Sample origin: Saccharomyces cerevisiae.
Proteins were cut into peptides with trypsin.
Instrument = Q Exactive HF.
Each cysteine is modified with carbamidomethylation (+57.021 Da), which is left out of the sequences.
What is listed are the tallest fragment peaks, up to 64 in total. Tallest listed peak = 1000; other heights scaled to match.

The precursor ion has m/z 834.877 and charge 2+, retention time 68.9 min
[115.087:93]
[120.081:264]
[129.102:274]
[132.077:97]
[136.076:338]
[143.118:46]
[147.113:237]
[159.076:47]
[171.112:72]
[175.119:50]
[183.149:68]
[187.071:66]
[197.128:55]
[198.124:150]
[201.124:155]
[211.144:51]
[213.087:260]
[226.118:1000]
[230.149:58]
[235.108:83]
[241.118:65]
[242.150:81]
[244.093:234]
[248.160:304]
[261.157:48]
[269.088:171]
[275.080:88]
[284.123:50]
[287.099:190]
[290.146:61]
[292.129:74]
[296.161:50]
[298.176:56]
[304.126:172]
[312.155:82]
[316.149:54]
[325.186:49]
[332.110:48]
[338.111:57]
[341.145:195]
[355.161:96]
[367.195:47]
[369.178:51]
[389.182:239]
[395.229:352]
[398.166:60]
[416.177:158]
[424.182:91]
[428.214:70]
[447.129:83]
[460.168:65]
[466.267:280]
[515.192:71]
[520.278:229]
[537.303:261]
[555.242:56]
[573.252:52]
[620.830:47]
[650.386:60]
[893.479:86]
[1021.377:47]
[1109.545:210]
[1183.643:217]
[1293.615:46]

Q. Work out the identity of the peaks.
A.
y1 +K	147.113
y2 +T	248.160
y3 +F	395.229
y4 +A	466.267
y5 +A	537.303
y6 +L	650.386
y8 +DQ	893.479
y10 +SE	1109.545
b3 +GDN	287.099
b4 +C	447.129
y1-H2O	129.102
y2-H2O	230.149
y5-NH3	520.278
b3-H2O	269.088
internal-SED	332.110
internal-DQLA	428.214
internal-SEDQ	460.168
F immonium	120.081

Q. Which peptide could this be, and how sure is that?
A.
#1 GDNCLSEDQLAAFTK, 99%

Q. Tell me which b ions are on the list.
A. b3 and b4.

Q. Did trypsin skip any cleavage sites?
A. None.

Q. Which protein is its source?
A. Importin subunit beta-3 (PSE1, P32337), residues 782 to 796.

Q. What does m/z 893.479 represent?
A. m/z 893.479 is due to y8, that is, the last 8 residues (DQLAAFTK), charge 1+.